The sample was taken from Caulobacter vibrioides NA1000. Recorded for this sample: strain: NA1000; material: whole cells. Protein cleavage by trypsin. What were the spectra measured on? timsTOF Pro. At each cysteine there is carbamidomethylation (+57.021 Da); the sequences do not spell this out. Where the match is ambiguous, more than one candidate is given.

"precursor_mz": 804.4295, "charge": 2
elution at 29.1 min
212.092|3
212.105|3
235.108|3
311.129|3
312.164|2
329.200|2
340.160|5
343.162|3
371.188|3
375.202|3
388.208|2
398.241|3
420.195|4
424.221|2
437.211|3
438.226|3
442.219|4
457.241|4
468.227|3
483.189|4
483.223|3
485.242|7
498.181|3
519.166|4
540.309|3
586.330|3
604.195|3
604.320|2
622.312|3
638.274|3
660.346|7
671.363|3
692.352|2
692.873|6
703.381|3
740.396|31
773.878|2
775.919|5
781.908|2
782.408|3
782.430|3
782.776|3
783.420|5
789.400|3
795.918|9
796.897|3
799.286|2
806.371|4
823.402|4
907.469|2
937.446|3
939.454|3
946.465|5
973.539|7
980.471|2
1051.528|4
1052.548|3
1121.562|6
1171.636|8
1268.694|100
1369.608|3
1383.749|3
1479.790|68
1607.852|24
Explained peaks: 1268.694 = y12, 1479.790 = y14, 740.396 = y14^2, 1607.852 = precursor, 795.918 = precursor-NH3^2, 1171.636 = y11, 973.539 = y9, 775.919 = y15^2, 340.160 = b4, 437.211 = b5, 586.330 = y11^2, 312.164 = a4
Proposed peptide: GAPNPPTGTIQTQIGR
Estimated probability: 90%
Elemental formula: C68H114N22O23
Precursor mass error: +1.1 ppm
Intensity explained: 61%
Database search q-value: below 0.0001
Species: Caulobacter vibrioides
Observed mass: 1606.844 Da
Probably mixed in: AAAAEAALNYGAGAAASR (2+, m/z 803.40): 823.402 = y9, 937.446 = y10, 946.465 = b10, 1121.562 = y12